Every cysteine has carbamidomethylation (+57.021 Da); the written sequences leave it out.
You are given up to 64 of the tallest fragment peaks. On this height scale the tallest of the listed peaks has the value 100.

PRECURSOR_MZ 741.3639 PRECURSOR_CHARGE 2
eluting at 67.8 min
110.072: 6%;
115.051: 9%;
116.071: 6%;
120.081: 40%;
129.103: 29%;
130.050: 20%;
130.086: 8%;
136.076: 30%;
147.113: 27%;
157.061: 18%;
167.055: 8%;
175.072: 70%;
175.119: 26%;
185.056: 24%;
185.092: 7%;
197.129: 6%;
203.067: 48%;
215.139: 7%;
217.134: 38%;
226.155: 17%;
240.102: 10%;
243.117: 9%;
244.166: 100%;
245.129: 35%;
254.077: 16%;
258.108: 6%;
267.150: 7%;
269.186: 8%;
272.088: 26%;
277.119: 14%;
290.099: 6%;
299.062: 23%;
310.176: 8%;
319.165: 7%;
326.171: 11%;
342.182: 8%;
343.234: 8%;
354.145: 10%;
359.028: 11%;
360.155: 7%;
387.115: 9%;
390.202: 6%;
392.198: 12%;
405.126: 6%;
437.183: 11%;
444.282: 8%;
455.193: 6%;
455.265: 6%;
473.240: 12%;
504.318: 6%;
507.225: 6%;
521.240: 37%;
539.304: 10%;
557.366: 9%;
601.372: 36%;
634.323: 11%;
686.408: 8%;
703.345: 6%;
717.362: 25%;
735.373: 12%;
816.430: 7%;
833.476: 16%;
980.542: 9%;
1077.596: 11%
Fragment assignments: {"147.113": "y1", "244.166": "y2", "343.234": "y3", "444.282": "y4", "557.366": "y5", "686.408": "y6", "833.476": "y7", "980.542": "y8", "1077.596": "y9", "539.304": "y9++", "203.067": "b2", "290.099": "b3", "405.126": "b4", "129.103": "y1-H2O", "130.086": "y1-NH3", "226.155": "y2-H2O", "185.056": "b2-H2O", "272.088": "b3-H2O", "387.115": "b4-H2O", "175.072": "a2", "197.129": "int(VP)", "215.139": "int(IT)", "217.134": "int(PF-CO)", "245.129": "int(PF)", "277.119": "int(FE)", "360.155": "int(DPF)", "390.202": "int(FEI)", "392.198": "int(PFF)", "507.225": "int(DPFF)", "521.240": "int(PFFE)", "634.323": "int(PFFEI)", "735.373": "int(PFFEIT)", "120.081": "immonium F"}
Peptide: DSSDPFFEITVPK - very strong
Modified residues: none | Formula: C68H100N14O23 | Cleavages seen: 11 of 12 | Species: Equus caballus | Neutral mass: 1480.713 Da | Order not shown by the fragments: D1-S2

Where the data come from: The sample under study is from Equus caballus. Conditions of this sample: material: synovial fluid; extract: ProteoMiner depleted. Enzyme: trypsin. Spectra from Q Exactive.